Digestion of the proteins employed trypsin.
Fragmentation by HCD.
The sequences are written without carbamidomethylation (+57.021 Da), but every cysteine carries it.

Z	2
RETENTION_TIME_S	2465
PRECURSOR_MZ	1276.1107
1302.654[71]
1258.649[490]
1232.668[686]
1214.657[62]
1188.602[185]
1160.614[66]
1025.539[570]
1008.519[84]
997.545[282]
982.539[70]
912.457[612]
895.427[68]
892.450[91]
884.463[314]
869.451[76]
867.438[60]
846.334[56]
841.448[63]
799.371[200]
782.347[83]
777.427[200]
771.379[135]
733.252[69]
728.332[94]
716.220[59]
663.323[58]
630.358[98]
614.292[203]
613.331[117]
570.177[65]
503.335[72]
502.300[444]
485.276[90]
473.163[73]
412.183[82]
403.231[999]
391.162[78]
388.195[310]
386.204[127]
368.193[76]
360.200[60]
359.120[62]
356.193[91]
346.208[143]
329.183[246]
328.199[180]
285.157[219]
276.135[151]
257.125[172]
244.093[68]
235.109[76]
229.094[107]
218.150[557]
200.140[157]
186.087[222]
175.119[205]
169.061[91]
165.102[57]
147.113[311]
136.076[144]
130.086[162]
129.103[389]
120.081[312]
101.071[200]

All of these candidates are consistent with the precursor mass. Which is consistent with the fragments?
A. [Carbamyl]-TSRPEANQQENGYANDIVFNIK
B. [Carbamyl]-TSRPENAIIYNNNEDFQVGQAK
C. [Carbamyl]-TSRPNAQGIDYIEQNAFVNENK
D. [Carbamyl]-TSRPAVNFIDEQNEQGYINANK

Option B.

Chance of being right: 99%
Ions assigned: 403.231 -> y4+ | 912.457 -> b8+ | 1025.539 -> b9+ | 218.150 -> y2+ | 502.300 -> y5+ | 129.103 -> y1-H2O+ | 884.463 -> a8+ | 120.081 -> immonium F | 147.113 -> y1+ | 388.195 -> b3+ | 997.545 -> a9+ | 329.183 -> y3-NH3+ | 186.087 -> NA internal | 285.157 -> QVG internal | 614.292 -> b5+ | 799.371 -> b7+ | 777.427 -> y7+ | 101.071 -> immonium Q | 1188.602 -> b10+ | 328.199 -> y3-H2O+ | 257.125 -> GQA internal | 130.086 -> y1-NH3+ | 200.140 -> y2-H2O+ | 276.135 -> FQ internal | 136.076 -> immonium Y | 346.208 -> y3+ | 771.379 -> a7+ | 386.204 -> y4-NH3+ | 613.331 -> y6-NH3+ | 229.094 -> NN internal | 630.358 -> y6+ | 728.332 -> b6+ | 356.193 -> VGQA internal | 892.450 -> y8+ | 485.276 -> y5-NH3+ | 1008.519 -> b9-NH3+ | 782.347 -> b7-NH3+ | 412.183 -> PENA internal | 391.162 -> DFQ internal | 473.163 -> NNED internal | 1302.654 -> b11+ | 244.093 -> EN internal | 895.427 -> b8-NH3+ | 1160.614 -> a10+ | 359.120 -> NED internal | 360.200 -> a3+